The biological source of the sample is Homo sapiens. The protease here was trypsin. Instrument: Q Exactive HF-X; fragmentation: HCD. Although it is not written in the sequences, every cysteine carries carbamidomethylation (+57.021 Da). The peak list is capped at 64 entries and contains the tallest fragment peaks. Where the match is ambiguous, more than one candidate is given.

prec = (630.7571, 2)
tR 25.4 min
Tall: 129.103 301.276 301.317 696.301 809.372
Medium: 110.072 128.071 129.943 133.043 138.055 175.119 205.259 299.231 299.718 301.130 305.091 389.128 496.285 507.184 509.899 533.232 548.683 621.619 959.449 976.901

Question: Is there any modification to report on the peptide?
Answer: Yes, namely oxidation on M4.

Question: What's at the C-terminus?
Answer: R, arginine.

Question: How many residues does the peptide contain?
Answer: A total of 10 residues.

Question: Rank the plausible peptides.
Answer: CSGM[Oxidation]LYDQDR (firm)

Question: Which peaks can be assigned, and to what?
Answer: a1 at 133.04 | y1 at 175.12 | b3 at 305.09 | y4 at 533.23 | y5 at 696.30 | y6 at 809.37

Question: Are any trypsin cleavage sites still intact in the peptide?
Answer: No missed cleavages.

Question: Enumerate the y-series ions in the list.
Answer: y1, y4, y5 and y6.

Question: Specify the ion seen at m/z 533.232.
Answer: For m/z 533.232, the assignment is y4: the last 4 residues (DQDR), charge 1+.

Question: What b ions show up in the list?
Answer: b3.